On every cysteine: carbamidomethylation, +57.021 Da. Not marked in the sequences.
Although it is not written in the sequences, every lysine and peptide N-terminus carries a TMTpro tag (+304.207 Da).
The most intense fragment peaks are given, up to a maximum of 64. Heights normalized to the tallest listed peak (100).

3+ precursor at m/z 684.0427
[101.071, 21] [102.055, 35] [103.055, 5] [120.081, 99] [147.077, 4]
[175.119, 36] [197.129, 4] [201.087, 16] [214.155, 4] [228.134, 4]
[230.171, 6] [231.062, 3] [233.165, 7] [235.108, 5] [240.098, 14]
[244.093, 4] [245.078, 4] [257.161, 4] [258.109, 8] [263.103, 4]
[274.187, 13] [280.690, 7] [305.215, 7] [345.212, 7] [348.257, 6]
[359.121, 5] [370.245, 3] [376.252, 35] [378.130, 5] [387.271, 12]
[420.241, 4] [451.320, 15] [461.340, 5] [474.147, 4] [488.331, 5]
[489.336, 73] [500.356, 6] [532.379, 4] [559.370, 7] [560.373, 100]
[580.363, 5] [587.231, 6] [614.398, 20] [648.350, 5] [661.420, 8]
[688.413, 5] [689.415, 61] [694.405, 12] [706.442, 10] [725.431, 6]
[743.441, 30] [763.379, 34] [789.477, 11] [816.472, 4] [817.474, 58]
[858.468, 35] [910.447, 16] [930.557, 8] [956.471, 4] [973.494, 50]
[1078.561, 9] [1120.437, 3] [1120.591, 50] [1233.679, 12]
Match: ALAEQLFDDENLLVR
Confidence in the match: secure, 99%
PTMs: only the fixed ones
Elemental formula: C85[13C]7H149N21[15N]2O29
Precursor error: -0.2 ppm
Intensity explained: 77%
Cleavages seen: 14 of 14
Order not shown by the fragments: none
Peak assignments: imm Q at 101.071, imm E at 102.055, imm F at 120.081, y1 at 175.119, internal-AE at 201.087, internal-NL at 228.134, internal-DD at 231.062, internal-FD-CO at 235.108, internal-EQ-H2O at 240.098, internal-EN at 244.093, internal-DE at 245.078, y2-NH3 at 257.161, internal-EQ at 258.109, internal-FD at 263.103, y2 at 274.187, whole tag at 305.215, a1 at 348.257, internal-DEN at 359.121, y3-NH3 at 370.245, b1 at 376.252, internal-FDD at 378.130, y3 at 387.271, a2 at 461.340, internal-DDEN at 474.147, b2 at 489.336, y4 at 500.356, a3 at 532.379, b3 at 560.373, y5 at 614.398, a4 at 661.420, b4 at 689.415, y6-H2O at 725.431, y6 at 743.441, a5 at 789.477, b5 at 817.474, y7 at 858.468, b6 at 930.557, y8-NH3 at 956.471, y8 at 973.494

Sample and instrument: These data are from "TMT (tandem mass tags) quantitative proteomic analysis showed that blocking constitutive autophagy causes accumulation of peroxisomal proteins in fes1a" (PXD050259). The sample was sourced from Arabidopsis thaliana. Conditions of this sample: material: seedlings; medium: MS solid medium. Protease: trypsin. Data were collected with HCD fragmentation on Q Exactive HF.